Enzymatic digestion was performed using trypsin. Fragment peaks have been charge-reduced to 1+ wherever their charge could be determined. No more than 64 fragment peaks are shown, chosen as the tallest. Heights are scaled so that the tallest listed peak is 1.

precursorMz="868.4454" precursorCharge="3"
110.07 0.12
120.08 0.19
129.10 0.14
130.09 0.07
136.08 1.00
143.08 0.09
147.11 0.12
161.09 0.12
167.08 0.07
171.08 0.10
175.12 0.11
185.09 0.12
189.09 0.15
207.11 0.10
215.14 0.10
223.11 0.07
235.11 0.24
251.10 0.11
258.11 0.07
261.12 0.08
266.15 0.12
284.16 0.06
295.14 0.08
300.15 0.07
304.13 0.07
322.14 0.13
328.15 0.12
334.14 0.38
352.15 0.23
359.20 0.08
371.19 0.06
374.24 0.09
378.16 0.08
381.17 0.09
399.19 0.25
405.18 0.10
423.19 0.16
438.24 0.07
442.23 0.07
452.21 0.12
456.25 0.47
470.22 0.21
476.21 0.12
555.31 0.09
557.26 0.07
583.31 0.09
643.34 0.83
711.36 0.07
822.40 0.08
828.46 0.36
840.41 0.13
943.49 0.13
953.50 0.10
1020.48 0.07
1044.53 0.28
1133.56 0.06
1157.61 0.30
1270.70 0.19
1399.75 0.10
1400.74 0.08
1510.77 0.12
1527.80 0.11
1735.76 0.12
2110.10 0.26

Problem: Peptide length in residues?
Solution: 25 amino acid residues.

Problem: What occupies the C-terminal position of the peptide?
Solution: Lysine, written K.

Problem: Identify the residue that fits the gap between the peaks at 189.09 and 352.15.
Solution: The difference is 163.06, which corresponds to tyrosine (Y), residue mass 163.06.

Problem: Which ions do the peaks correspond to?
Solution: y1+ at 147.11, y3+ at 374.24, y6+ at 643.34, y8+ at 828.46, y9+ at 943.49, y10+ at 1044.53, y11+ at 1157.61, y12+ at 1270.70, y13+ at 1399.75, y14+ at 1527.80, y20+ at 2110.10, b2+ at 189.09, b3+ at 352.15, b4+ at 423.19, y1-H2O+ at 129.10, y1-NH3+ at 130.09, y14-NH3+ at 1510.77, b2-H2O+ at 171.08, b3-H2O+ at 334.14, b4-H2O+ at 405.18, b5-H2O+ at 476.21, a2+ at 161.09, internal-AA at 143.08, internal-PS-H2O at 167.08, internal-PS at 185.09, internal-YA-CO at 207.11, internal-LT at 215.14, internal-SY-CO at 223.11, internal-YA at 235.11, internal-SY at 251.10, internal-QE at 258.11, internal-PSV-H2O at 266.15, internal-PSV at 284.16, internal-DAL at 300.15, internal-SYA-H2O at 304.13, internal-SYA at 322.14, internal-LQE at 371.19, internal-PSVD at 399.19, internal-ALQE at 442.23, internal-PSVDA at 470.22, internal-PSVDAL at 583.31, imm. Y at 136.08

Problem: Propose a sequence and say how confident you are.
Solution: TSYAAPSVDALQEILTN(deam)GKPGDNLK 99%

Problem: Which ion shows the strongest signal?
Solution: Ion: imm. Y. m/z: 136.08. Corresponds to the immonium ion of tyrosine.

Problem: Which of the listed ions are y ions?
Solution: y1, y3, y6, y8, y9, y10, y11, y12, y13, y14 and y20.